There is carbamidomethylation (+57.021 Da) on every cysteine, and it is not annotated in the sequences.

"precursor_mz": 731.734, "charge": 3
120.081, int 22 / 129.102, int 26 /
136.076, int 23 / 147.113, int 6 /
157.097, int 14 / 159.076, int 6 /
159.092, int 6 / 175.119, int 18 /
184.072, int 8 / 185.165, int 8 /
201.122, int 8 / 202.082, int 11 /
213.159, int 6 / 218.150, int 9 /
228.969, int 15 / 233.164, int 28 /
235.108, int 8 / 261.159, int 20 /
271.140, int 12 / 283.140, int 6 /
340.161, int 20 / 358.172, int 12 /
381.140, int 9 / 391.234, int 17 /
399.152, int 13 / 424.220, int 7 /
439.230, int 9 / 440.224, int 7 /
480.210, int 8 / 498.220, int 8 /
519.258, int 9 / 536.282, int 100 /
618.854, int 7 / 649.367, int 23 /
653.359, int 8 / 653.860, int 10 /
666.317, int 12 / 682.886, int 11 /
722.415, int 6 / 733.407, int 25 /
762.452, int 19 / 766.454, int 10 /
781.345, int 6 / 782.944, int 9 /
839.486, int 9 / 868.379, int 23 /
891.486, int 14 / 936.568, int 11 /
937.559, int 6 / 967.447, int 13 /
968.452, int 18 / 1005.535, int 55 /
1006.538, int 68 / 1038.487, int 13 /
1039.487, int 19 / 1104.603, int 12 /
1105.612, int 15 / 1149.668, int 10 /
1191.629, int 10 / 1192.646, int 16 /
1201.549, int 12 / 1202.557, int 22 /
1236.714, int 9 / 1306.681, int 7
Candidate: EGETVLVTGASGGVGIHALQVAK
Match probability: 90%
Modified residues: none; Chemical formula: C95H161N27O32; Calculated mass: 2192.1801 Da; Intensity explained: 18%; Backbone bonds with an ion: 10 of 22; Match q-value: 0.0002; Neutral mass: 2192.180 Da; Order not fixed by the main ion series: E1-V5, G9-A10, G12-V14, G15-I16, H17-V21
Fragment matches: y1 147.113 | y2 218.150 | y7 766.454 | y9 936.568 | y12 1149.668 | y13 1236.714 | y13++ 618.854 | y15++ 682.886 | y16++ 733.407 | y17++ 782.944 | y18++ 839.486 | y1-H2O 129.102 | y2-NH3 201.122 | b4-H2O 399.152 | b5-H2O 498.220 | a2 159.076

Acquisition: Conditions of this sample: organism: Metallosphaera javensis and Candidatus Micrarchaeota ARM-1; material: whole cells; treatment: co-culture with symbiont ARM-1. The peptides come from proteins digested with trypsin. Acquisition details: instrument Orbitrap Exploris 480, fragmentation HCD.